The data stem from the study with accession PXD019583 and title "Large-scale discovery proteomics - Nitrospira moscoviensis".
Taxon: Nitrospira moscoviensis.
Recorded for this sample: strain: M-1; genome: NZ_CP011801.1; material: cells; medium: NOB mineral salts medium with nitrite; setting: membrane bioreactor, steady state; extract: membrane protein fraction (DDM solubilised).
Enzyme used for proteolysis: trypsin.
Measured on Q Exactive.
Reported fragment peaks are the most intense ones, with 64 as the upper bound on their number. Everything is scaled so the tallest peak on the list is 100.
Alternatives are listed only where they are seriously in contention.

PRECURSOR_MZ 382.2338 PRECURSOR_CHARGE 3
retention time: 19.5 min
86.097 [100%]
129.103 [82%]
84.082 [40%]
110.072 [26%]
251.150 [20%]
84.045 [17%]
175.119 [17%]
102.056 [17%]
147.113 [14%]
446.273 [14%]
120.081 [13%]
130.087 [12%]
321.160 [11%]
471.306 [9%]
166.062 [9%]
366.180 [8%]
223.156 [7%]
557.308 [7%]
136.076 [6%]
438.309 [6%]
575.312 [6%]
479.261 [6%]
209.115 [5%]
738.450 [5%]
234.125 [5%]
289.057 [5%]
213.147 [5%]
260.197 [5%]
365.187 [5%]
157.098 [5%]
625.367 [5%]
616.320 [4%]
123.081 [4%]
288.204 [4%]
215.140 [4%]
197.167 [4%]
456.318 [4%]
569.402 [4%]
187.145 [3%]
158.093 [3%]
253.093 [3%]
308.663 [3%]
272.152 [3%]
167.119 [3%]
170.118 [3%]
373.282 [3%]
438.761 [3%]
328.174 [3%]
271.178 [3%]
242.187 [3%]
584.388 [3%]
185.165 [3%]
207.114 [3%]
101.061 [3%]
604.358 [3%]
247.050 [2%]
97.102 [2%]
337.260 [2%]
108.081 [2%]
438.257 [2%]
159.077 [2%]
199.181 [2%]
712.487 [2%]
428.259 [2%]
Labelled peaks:
147.113: y1 +K
260.197: y2 +L
373.282: y3 +L
187.145: y3++
625.367: y5 +HD
738.450: y6 +L
438.257: y7++ +H
157.098: b2 +GV
130.087: y1-NH3
129.103: a2
242.187: a3
223.156: int(IH-CO)
251.150: int(IH)
253.093: int(HD)
366.180: int(LHD)
479.261: int(LHDL)
84.082: imm. K-NH3
86.097: imm. L/I
110.072: imm. H
Ranked matches:
1) GVIHLHDLLK (0.99)
Mods: none
Chemical formula: C53H89N15O13
Calculated mass: 1143.6764 Da
Mass error: +2.7 ppm
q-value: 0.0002
Neutral mass: 1143.680 Da
Order not fixed by the main ion series: G1-V2, H6-D7